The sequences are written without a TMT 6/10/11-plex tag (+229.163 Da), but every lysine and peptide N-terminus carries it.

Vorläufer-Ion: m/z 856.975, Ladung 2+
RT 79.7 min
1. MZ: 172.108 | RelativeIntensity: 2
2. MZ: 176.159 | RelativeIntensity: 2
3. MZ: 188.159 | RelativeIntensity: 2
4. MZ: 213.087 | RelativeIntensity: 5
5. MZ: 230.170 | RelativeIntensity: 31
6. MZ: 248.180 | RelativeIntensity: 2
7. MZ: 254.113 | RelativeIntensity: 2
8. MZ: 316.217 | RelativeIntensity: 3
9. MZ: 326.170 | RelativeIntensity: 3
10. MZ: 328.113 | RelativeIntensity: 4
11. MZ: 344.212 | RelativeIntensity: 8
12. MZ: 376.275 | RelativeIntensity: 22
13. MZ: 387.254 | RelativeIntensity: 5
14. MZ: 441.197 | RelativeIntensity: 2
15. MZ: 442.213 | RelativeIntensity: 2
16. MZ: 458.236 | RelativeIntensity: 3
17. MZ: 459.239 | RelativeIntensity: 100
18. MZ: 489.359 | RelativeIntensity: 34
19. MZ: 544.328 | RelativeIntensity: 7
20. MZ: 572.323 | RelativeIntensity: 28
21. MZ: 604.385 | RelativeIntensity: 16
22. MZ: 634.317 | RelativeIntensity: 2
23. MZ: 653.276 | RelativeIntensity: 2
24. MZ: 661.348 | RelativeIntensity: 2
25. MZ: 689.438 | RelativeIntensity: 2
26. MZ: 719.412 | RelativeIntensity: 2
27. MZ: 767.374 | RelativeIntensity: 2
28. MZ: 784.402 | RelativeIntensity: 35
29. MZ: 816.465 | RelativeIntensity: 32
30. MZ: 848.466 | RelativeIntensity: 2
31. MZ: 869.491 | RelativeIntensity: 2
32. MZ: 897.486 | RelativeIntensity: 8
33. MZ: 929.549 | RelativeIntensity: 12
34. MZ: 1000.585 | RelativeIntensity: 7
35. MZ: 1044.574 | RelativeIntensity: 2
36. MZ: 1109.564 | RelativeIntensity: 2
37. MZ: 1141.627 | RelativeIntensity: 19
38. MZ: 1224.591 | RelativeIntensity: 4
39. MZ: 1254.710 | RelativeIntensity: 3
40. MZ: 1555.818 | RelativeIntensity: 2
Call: NDIPDIPDDIK (confident)
Chemical formula: C70[13C]8H127N15[15N]2O25 | Monoisotopic mass: 1711.9398 Da | Backbone bonds with an ion: 10 of 10 | Precursor neutral mass: 1711.935 Da | Residues whose order the peaks leave open: none
Assigned peaks: {"internal PD": 213.087, "cleaved tag": 230.170, "a1": 316.217, "internal DIP": 326.170, "internal PDD": 328.113, "b1": 344.212, "y1": 376.275, "internal DIPD": 441.197, "b2-NH3": 442.213, "b2": 459.239, "y2": 489.359, "a3": 544.328, "b3": 572.323, "y3": 604.385, "internal PDIPDD": 653.276, "y4": 719.412, "b5-NH3": 767.374, "b5": 784.402, "y5": 816.465, "precursor-NH3++": 848.466, "a6": 869.491, "b6": 897.486, "y6": 929.549, "y7": 1044.574, "b8": 1109.564, "y8": 1141.627, "b9": 1224.591, "y9": 1254.710}

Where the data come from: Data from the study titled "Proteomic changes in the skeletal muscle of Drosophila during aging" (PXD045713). Sample organism: Drosophila melanogaster. Sample details: run type: fraction series; strain: w1118; material: thorax (skeletal muscle), male; mixed conditions: age 1 week and 8 weeks; fraction: 1. Digested with trypsin. The fragmentation method was HCD, and the measurements were made on Orbitrap Fusion.